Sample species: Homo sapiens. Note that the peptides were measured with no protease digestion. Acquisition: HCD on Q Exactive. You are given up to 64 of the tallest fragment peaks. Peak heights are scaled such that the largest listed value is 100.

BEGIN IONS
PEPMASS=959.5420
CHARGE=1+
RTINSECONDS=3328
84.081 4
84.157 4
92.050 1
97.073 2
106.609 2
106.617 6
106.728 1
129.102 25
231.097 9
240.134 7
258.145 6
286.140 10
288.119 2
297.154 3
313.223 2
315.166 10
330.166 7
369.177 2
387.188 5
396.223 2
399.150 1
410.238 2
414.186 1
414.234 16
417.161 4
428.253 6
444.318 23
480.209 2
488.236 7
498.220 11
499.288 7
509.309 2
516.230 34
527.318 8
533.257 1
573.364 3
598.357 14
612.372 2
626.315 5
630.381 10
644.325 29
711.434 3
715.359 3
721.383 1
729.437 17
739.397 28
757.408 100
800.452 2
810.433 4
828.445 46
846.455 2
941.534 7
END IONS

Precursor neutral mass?
The value is 958.535 Da, the product of (m/z − 1.00728) and 1.

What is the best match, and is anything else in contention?
TEVGEKIAL
Probability: 0.99

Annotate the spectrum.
[(84.08, "imm(K-NH3)"), (231.10, "b2"), (240.13, "internal EK-H2O"), (258.15, "internal EK"), (286.14, "internal EVG"), (297.15, "internal GEK-H2O"), (313.22, "internal KIA"), (315.17, "internal GEK"), (330.17, "b3"), (369.18, "b4-H2O"), (387.19, "b4"), (414.23, "internal VGEK"), (428.25, "internal GEKI"), (444.32, "y4"), (488.24, "a5"), (498.22, "b5-H2O"), (516.23, "b5"), (573.36, "y5"), (612.37, "y6-H2O"), (626.32, "b6-H2O"), (630.38, "y6"), (644.33, "b6"), (711.43, "y7-H2O"), (739.40, "b7-H2O"), (757.41, "b7"), (800.45, "a8"), (810.43, "b8-H2O"), (828.45, "b8"), (941.53, "parent-H2O")]

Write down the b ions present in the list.
b2, b3, b4, b5, b6, b7 and b8.

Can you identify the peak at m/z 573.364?
For m/z 573.364, the assignment is y5: the last 5 residues (EKIAL), charge 1+.